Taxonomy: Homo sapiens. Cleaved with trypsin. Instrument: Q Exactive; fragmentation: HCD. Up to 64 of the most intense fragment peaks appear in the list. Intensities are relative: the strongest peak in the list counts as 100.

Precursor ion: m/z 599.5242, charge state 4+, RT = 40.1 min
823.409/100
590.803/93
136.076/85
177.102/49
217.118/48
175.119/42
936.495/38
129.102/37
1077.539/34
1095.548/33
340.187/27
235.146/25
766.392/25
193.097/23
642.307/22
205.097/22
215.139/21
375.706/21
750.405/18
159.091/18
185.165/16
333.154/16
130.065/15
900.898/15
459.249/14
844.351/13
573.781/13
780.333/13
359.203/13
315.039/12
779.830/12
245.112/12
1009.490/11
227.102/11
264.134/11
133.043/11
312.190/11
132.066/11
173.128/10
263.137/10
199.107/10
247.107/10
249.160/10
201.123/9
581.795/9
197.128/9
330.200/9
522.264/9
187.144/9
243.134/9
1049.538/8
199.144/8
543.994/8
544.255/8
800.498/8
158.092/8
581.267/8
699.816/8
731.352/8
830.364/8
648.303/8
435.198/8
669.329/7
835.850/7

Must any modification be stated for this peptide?
Yes, namely carbamidomethylation on C8.

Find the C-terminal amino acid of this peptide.
Arginine, written R.

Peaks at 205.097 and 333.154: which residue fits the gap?
The spacing of 128.057 matches glutamine (Q), whose residue mass is 128.059.

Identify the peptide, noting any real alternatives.
- GFQYVLEC(cam)DHHSGDYKHFR | 99%

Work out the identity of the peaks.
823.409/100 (?)
590.803/93 (?)
136.076/85 (imm. Y)
177.102/49 (a2)
217.118/48 (?)
175.119/42 (y1)
936.495/38 (?)
129.102/37 (?)
1077.539/34 (?)
1095.548/33 (?)
340.187/27 (?)
235.146/25 (?)
766.392/25 (?)
193.097/23 (?)
642.307/22 (y10^2)
205.097/22 (b2)
215.139/21 (?)
375.706/21 (y5^2)
750.405/18 (y5)
159.091/18 (?)
185.165/16 (?)
333.154/16 (b3)
130.065/15 (?)
900.898/15 (y14^2)
459.249/14 (y3)
844.351/13 (y13^2)
573.781/13 (y9^2)
780.333/13 (y12^2 13C)
359.203/13 (?)
315.039/12 (?)
779.830/12 (y12^2)
245.112/12 (?)
1009.490/11 (y8)
227.102/11 (?)
264.134/11 (?)
133.043/11 (imm. C(cam))
312.190/11 (?)
132.066/11 (?)
173.128/10 (?)
263.137/10 (?)
199.107/10 (?)
247.107/10 (?)
249.160/10 (?)
201.123/9 (?)
581.795/9 (?)
197.128/9 (?)
330.200/9 (?)
522.264/9 (?)
187.144/9 (?)
243.134/9 (?)
1049.538/8 (?)
199.144/8 (?)
543.994/8 (?)
544.255/8 (internal DYKH)
800.498/8 (?)
158.092/8 (y1-NH3)
581.267/8 (?)
699.816/8 (y11^2)
731.352/8 (?)
830.364/8 (?)
648.303/8 (?)
435.198/8 (?)
669.329/7 (?)
835.850/7 (y13-NH3^2)